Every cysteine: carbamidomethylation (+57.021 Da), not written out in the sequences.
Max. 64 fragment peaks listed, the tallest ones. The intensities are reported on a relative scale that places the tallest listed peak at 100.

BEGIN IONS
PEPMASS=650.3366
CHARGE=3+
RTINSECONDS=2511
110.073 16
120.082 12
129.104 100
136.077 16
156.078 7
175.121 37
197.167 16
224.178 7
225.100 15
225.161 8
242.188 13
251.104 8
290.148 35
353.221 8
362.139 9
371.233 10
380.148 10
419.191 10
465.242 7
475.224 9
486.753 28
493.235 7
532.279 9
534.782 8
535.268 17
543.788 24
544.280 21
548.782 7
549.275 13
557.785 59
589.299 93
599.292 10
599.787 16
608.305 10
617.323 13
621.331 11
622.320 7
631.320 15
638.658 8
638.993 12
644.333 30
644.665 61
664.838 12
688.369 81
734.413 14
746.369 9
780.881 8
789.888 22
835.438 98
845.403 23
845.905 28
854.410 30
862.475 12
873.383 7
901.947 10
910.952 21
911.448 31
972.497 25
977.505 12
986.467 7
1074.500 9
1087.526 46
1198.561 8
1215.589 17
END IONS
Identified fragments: y1+ (175.121) | y2+ (290.148) | y3+ (419.191) | y4+ (532.279) | y5+ (589.299) | y6+ (688.369) | y7+ (835.438) | y8+ (972.497) | y8++ (486.753) | y9+ (1087.526) | y10+ (1215.589) | y11++ (664.838) | y12++ (746.369) | y13++ (789.888) | y14++ (854.410) | y15++ (910.952) | b2+ (242.188) | b3+ (371.233) | b5+ (621.331) | b6+ (734.413) | b7+ (862.475) | b8+ (977.505) | b9++ (557.785) | b10++ (631.320) | y10-NH3+ (1198.561) | y10-H2O++ (599.292) | y10-NH3++ (599.787) | y13-H2O++ (780.881) | y14-H2O++ (845.403) | y14-NH3++ (845.905) | y15-H2O++ (901.947) | b2-H2O+ (224.178) | b2-NH3+ (225.161) | b3-H2O+ (353.221) | b9-H2O++ (548.782) | b9-NH3++ (549.275) | b10-H2O++ (622.320) | precursor-H2O+++ (644.333) | precursor-NH3+++ (644.665) | int SY (251.104) | int ESY-H2O (362.139) | int ESY (380.148) | int LESY (493.235) | imm H (110.073) | imm F (120.082) | imm Y (136.077) | y15++ iso1 (911.448)
Interpretation: KLESYLQN[Deamidated]HFVGLEDR (0.99)
Modified residues: deamidation on N8; Molecular formula: C87H133N23O28; Mass error: +9.7 ppm; Share of listed intensity explained: 79%; Backbone bonds with an ion: 15 of 15; Source protein: Terminal nucleotidyltransferase 5A (TENT5A, Q96IP4); Residues: 335-350

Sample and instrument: Sample from Homo sapiens. For digestion, trypsin was used. For these spectra the fragmentation method was HCD.